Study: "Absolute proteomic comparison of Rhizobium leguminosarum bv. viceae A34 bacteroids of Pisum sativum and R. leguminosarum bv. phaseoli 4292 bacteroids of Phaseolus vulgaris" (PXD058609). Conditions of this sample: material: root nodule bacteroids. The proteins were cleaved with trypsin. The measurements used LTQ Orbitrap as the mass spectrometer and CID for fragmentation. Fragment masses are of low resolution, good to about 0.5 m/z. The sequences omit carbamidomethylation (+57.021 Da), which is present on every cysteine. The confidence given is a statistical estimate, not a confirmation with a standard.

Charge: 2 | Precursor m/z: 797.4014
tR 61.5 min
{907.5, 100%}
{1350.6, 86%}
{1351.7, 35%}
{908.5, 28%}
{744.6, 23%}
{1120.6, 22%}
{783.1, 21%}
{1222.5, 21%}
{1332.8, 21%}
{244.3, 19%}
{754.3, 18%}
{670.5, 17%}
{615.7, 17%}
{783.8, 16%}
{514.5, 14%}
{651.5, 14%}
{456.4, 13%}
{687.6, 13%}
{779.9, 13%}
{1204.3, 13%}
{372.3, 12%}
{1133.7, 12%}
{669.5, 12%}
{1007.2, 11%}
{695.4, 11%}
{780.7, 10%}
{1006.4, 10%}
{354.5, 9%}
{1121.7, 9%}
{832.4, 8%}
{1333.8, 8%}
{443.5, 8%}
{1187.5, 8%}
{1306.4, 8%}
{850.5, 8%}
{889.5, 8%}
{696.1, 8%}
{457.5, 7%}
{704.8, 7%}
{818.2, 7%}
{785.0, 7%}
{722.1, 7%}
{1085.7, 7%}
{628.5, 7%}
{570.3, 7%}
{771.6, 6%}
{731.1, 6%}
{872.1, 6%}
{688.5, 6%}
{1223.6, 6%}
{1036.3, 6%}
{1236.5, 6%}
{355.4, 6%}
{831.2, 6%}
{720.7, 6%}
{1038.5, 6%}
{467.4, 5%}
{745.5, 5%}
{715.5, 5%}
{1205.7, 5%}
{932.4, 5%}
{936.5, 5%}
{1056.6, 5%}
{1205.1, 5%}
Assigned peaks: 244.3: y2 +PK, 372.3: y3 +Q, 443.5: y4 +A, 514.5: y5 +A, 744.6: y7 +ET, 907.5: y8 +Y, 1006.4: y9 +V, 1120.6: y10 +N, 754.3: y13^2 +VTW, 687.6: b6, 850.5: b7 +Y, 1222.5: b11, 1350.6: b12 +Q, 889.5: y8-H2O, 456.4: b4-H2O, 570.3: b5-H2O, 669.5: b6-H2O, 670.5: b6-NH3, 832.4: b7-H2O, 1133.7: b10-H2O, 1205.7: b11-NH3, 1332.8: b12-H2O, 688.5: b6 isotope, 745.5: y7 isotope, 908.5: y8 isotope, 1121.7: y10 isotope, 1223.6: b11 isotope, 1351.7: b12 isotope
Matches:
1) SVTWNVYETAAQPK, probability 0.99
Calculated monoisotopic mass: 1592.7835 Da | Precursor mass error: +3.0 ppm | Matched intensity: 65% | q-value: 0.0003 | Neutral mass: 1592.788 Da | Order taken from the database: V2-W4, E8-T9, P13-K14